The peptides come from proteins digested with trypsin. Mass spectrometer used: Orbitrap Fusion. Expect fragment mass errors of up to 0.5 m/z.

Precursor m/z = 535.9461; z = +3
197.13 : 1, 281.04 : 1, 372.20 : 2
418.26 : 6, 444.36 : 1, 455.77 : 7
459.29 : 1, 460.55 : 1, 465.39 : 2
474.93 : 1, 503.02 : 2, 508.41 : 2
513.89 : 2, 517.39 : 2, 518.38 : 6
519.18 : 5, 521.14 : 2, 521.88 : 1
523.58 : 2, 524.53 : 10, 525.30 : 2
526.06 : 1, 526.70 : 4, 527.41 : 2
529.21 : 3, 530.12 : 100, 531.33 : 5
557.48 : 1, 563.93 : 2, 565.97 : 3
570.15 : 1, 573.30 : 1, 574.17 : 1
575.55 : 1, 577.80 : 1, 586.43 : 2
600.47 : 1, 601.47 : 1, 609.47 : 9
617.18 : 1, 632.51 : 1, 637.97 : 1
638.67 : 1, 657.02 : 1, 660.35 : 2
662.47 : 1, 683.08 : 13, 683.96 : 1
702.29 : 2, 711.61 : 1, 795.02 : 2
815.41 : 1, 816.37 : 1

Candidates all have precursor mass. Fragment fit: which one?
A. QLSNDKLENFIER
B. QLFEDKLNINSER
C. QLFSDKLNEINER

Answer: C
In terms of matched b and y ions, the counts are 5 for A, 3 for B and 8 for C.

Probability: 99%
Ions assigned: y3 (418.26), y11^3+ (455.77), y8^2+ (508.41), parent-18^3+ (530.12), y9^2+ (565.97), y10^2+ (609.47), y11^2+ (683.08)